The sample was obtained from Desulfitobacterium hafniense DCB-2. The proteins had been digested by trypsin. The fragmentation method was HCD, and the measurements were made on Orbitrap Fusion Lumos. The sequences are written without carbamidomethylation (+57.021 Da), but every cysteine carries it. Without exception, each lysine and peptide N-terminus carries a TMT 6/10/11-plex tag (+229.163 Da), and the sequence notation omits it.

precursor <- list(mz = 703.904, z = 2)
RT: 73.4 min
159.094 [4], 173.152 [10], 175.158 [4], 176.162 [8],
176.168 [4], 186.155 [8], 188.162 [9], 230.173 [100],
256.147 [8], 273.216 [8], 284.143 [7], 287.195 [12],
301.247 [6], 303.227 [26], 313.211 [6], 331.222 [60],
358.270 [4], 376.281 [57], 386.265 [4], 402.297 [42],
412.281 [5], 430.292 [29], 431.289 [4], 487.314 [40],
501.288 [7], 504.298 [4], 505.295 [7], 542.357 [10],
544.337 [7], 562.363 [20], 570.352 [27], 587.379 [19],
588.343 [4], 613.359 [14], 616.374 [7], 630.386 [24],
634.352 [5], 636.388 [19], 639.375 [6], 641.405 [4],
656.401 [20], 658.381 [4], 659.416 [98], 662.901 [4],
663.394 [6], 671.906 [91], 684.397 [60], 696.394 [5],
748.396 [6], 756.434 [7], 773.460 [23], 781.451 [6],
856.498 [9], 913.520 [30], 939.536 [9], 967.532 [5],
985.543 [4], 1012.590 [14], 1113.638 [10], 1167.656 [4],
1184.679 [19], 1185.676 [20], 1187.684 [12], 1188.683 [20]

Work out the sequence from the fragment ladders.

Precursor: m/z 703.904; charge: 2+; neutral mass: 1405.793 Da.

y series, C-terminal residue first, counted from water plus a proton (19.018):
y1 376.281: +357.263 = K(+229.16)
y2 562.363: +186.082 = W
y3 659.416: +97.053 = P
y4 773.460: +114.044 = N
Taking the last y ion from MH+ leaves 633.34 = residues left unassigned

b series, N-terminal end first, starting from the mass of a proton (1.007):
b1 331.222: +330.215 = T with the terminal +229.16
b2 430.292: +99.070 = V
b3 487.314: +57.022 = G
b4 634.352: +147.038 = M(+15.99)
b5 748.396: +114.044 = N
Subtract the last b ion from the whole peptide (MH+, less water): 640.39 = residues left unassigned

Result: TVGM(ox)NPWK, 1405.779 Da (calculated).

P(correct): 99%
Peak identities:
- imm(W), 159.094
- intact tag, 230.173
- a(1), 303.227
- b(1), 331.222
- y(1)-18, 358.270
- y(1), 376.281
- a(2), 402.297
- b(2)-18, 412.281
- b(2), 430.292
- b(3), 487.314
- y(2), 562.363
- b(4)-64, 570.352
- b(4), 634.352
- y(3)-18, 641.405
- y(3), 659.416
- prec-64^2, 671.906
- b(5)-64, 684.397
- b(5), 748.396
- y(4)-17, 756.434
- y(4), 773.460
- b(6)-64, 781.451
- y(5)-64, 856.498
- y(6)-64, 913.520
- b(7)-64, 967.532
- y(7)-64, 1012.590